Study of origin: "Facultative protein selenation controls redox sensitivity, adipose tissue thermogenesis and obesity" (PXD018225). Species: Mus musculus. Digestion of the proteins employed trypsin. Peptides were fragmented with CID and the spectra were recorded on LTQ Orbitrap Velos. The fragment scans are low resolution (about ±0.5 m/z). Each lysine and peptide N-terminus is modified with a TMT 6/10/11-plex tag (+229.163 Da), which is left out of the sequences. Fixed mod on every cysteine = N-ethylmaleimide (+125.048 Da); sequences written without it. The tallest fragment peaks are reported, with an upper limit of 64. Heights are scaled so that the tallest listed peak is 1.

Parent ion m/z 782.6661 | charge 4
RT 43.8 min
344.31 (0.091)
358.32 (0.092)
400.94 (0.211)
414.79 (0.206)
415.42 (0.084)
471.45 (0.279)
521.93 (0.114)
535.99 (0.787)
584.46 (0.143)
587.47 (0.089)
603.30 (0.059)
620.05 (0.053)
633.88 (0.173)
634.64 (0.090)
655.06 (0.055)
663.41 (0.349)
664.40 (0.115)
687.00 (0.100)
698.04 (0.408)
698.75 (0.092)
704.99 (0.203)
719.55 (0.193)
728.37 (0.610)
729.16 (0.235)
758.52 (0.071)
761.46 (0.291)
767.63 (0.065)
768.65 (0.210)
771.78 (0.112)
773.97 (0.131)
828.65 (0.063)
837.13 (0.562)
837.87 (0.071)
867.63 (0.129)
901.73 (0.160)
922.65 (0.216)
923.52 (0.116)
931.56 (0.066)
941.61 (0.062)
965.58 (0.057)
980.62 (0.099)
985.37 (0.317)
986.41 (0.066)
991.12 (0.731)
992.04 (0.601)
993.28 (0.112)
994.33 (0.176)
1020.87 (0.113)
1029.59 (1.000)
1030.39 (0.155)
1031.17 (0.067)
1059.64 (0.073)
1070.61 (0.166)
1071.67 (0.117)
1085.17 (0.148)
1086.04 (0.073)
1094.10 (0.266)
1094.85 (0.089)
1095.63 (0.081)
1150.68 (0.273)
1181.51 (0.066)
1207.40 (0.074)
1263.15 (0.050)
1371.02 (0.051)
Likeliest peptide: KQLIEPVQYDEQGMAFSTSEGRR [very strong]
Modifications: only the fixed ones; Chemical formula: C130[13C]8H221N35[15N]2O43S; Cleavages seen: 14 of 22; From protein: Small ribosomal subunit protein uS9m (Mrps9, Q9D7N3); Species: Mus musculus; Residues the ladder does not order: Y9-D10, A15-E20, G21-R23
Annotation:
| m/z | ion |
|---|---|
| 728.37 | y13++ |
| 867.63 | y15++ |
| 931.56 | y16++ |
| 1029.59 | y18++ |
| 687.00 | y18+++ |
| 1094.10 | y19++ |
| 767.63 | y20+++ |
| 1207.40 | y21++ |
| 587.47 | b1+ |
| 358.32 | b2++ |
| 828.65 | b3+ |
| 414.79 | b3++ |
| 941.61 | b4+ |
| 471.45 | b4++ |
| 1070.61 | b5+ |
| 535.99 | b5++ |
| 584.46 | b6++ |
| 633.88 | b7++ |
| 698.04 | b8++ |
| 837.13 | b10++ |
| 901.73 | b11++ |
| 965.58 | b12++ |
| 994.33 | b13++ |
| 1059.64 | b14++ |
| 1371.02 | b20++ |
| 1181.51 | y11-NH3+ |
| 719.55 | y13-H2O++ |
| 1085.17 | y19-H2O++ |
| 985.37 | b22+++ or b13-H2O++ |
| 1150.68 | y20++ or b6-NH3+ |
| 1071.67 | b5+ M+1 |